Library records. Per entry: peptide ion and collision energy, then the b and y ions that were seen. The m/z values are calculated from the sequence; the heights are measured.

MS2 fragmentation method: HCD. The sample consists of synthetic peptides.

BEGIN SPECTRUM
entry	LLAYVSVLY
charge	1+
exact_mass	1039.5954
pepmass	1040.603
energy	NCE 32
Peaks
    182.0812; 7 "y1"
    227.1754; 47 "b2"
    295.1652; 12 "y2"
    298.2125; 100 "b3"
    461.2758; 36 "b4"
    560.3442; 10 "b5"
    647.3763; 17 "b6"
    746.4447; 8 "b7"
END SPECTRUM

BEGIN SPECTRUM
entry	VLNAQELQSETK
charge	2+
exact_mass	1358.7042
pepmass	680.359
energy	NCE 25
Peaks
    147.1128; 10 "y1"
    213.1598; 100 "b2"
    248.1605; 28 "y2"
    327.2027; 65 "b3"
    377.2031; 9 "y3"
    398.2398; 37 "b4"
    464.2351; 53 "y4"
    481.7431; 10 "y8^2+"
    517.2617; 7 "y9^2+"
    526.2984; 14 "b5"
    574.2831; 55 "y10^2+"
    592.2937; 34 "y5"
    630.8251; 28 "y11^2+"
    655.3409; 11 "b6"
    705.3777; 40 "y6"
    768.4250; 5 "b7"
    834.4203; 51 "y7"
    896.4836; 4 "b8"
    962.4789; 52 "y8"
    983.5156; 1 "b9"
    1033.5160; 42 "y9"
    1112.5582; 2 "b10"
    1147.5590; 85 "y10"
    1213.6060; 1 "b11"
    1260.6431; 4 "y11"
END SPECTRUM

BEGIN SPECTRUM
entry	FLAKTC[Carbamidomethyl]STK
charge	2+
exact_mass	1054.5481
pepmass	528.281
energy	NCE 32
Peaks
    147.1128; 40 "y1"
    261.1598; 36 "b2"
    398.2051; 22 "y7^2+"
    454.7471; 29 "y8^2+"
    596.2708; 41 "y5"
    721.3702; 12 "b6"
    724.3658; 23 "y6"
    795.4029; 100 "y7"
END SPECTRUM

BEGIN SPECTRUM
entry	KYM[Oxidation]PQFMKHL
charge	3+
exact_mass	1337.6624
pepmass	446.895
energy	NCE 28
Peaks
    132.1019; 97 "y1"
    220.1041; 9 "b3^2+"
    268.6305; 26 "b4^2+"
    269.1608; 100 "y2"
    292.1656; 9 "b2"
    332.6598; 20 "b5^2+"
    397.2558; 31 "y3"
    439.2010; 54 "b3"
    450.7416; 49 "y7^2+"
    524.2593; 17 "y8^2+"
    528.2963; 48 "y4"
    605.7910; 23 "y9^2+"
    664.3123; 29 "b5"
    675.3647; 67 "y5"
    803.4233; 10 "y6"
    900.4760; 61 "y7"
    1070.5161; 10 "b8"
END SPECTRUM

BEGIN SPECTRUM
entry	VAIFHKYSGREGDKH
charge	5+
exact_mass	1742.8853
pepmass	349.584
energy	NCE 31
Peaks
    156.0768; 100 "y1"
    171.1128; 3 "b2"
    284.1717; 7 "y2"
    293.1350; 1 "y5^2+"
    399.6963; 1 "y7^2+"
    438.5497; 21 "y11^3+"
    443.2123; 3 "y8^2+"
    456.2201; 2 "y4"
    487.5725; 11 "y12^3+"
    487.5809; 11 "b13^3+"
    524.7440; 13 "y9^2+"
    585.2627; 1 "y5"
    588.7914; 21 "y10^2+"
    657.3209; 4 "y11^2+"
    730.8551; 1 "y12^2+"
    730.8677; 1 "b13^2+"
    798.3853; 1 "y7"
    885.4173; 4 "y8"
    1048.4806; 5 "y9"
    1176.5756; 1 "y10"
END SPECTRUM

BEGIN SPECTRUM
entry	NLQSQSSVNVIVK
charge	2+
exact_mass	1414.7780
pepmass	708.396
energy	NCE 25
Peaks
    147.1128; 19 "y1"
    228.1343; 44 "b2"
    246.1812; 21 "y2"
    356.1928; 53 "b3"
    359.2653; 27 "y3"
    443.2249; 19 "b4"
    458.3337; 6 "y4"
    487.2875; 2 "y9^2+"
    530.8035; 1 "y10^2+"
    571.2834; 8 "b5"
    572.3766; 18 "y5"
    594.8328; 43 "y11^2+"
    651.3748; 9 "y12^2+"
    658.3155; 7 "b6"
    671.4450; 12 "y6"
    745.3475; 1 "b7"
    758.4771; 26 "y7"
    844.4159; 2 "b8"
    845.5091; 60 "y8"
    958.4589; 4 "b9"
    973.5677; 28 "y9"
    1057.5272; 7 "b10"
    1060.5997; 100 "y10"
    1170.6113; 5 "b11"
    1188.6583; 36 "y11"
    1269.6797; 2 "b12"
END SPECTRUM

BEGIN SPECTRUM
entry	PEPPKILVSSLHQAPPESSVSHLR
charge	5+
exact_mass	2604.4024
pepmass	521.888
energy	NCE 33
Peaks
    175.1190; 16 "y1"
    213.1346; 6 "y3^2+"
    227.1026; 74 "b2"
    256.6506; 19 "y4^2+"
    275.1552; 4 "b5^2+"
    288.2030; 13 "y2"
    306.1848; 9 "y5^2+"
    324.1554; 23 "b3"
    331.6972; 15 "b6^2+"
    349.7008; 9 "y6^2+"
    370.1964; 13 "y10^3+"
    388.2393; 5 "b7^2+"
    393.2169; 16 "y7^2+"
    421.2082; 4 "b4"
    425.2619; 21 "y3"
    476.2733; 16 "b13^3+"
    482.2479; 6 "y13^3+"
    499.9523; 42 "b14^3+"
    506.2645; 47 "y9^2+"
    512.2939; 100 "y4"
    532.3032; 11 "b15^3+"
    548.9532; 4 "y15^3+"
    549.3031; 7 "b5"
    554.7909; 97 "y10^2+"
    577.9639; 13 "y16^3+"
    590.3094; 8 "y11^2+"
    610.9868; 12 "y17^3+"
    611.3624; 31 "y5"
    648.6815; 6 "y18^3+"
    662.3872; 9 "b6"
    698.3944; 23 "y6"
    722.8682; 6 "y13^2+"
    749.4248; 21 "b14^2+"
    785.4265; 42 "y7"
    797.9512; 11 "b15^2+"
    866.4423; 9 "y16^2+"
    914.4690; 13 "y8"
    1011.5218; 24 "y9"
    1108.5746; 17 "y10"
END SPECTRUM

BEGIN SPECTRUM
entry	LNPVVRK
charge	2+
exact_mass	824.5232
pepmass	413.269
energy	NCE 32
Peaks
    147.1128; 15 "y1"
    228.1343; 24 "b2"
    299.7054; 39 "y5^2+"
    402.2823; 14 "y3"
    501.3507; 10 "y4"
    598.4035; 100 "y5"
END SPECTRUM

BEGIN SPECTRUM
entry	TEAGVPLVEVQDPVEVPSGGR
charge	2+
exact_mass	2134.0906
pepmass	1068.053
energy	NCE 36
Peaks
    175.1190; 3 "y1"
    231.0975; 14 "b2"
    232.1404; 1 "y2"
    289.1619; 2 "y3"
    302.1347; 6 "b3"
    359.1561; 15 "b4"
    376.1939; 2 "y4"
    458.2245; 4 "b5"
    473.2467; 37 "y5"
    555.2773; 1 "b6"
    572.3151; 19 "y6"
    701.3577; 5 "y7"
    800.4261; 2 "y8"
    839.4440; 1 "y16^2+"
    897.4789; 100 "y9"
    1012.5058; 8 "y10"
    1140.5643; 8 "y11"
    1239.6328; 9 "y12"
    1368.6754; 11 "y13"
    1467.7438; 6 "y14"
    1580.8279; 2 "y15"
    1677.8806; 23 "y16"
END SPECTRUM

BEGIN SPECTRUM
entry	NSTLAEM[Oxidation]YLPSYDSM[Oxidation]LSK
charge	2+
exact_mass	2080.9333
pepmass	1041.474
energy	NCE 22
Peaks
    147.1128; 1 "y1"
    202.0822; 1 "b2"
    234.1448; 3 "y2"
    303.1299; 3 "b3"
    347.2289; 1 "y3"
    416.2140; 3 "b4"
    487.2511; 4 "b5"
    581.2963; 4 "y5"
    616.2937; 5 "b6"
    696.3232; 5 "y6"
    763.3291; 4 "b7"
    833.8706; 1 "y14^2+"
    859.3866; 3 "y7"
    890.4126; 6 "y15^2+"
    926.3924; 10 "b8"
    940.9365; 4 "y16^2+"
    946.4186; 3 "y8"
    984.4525; 2 "y17^2+"
    1039.4764; 25 "b9"
    1043.4714; 100 "y9"
    1136.5293; 1 "b10"
    1156.5554; 18 "y10"
    1319.6188; 11 "y11"
    1466.6542; 10 "y12"
    1595.6968; 12 "y13"
    1666.7339; 13 "y14"
    1779.8180; 2 "y15"
    1848.8030; 1 "b16"
END SPECTRUM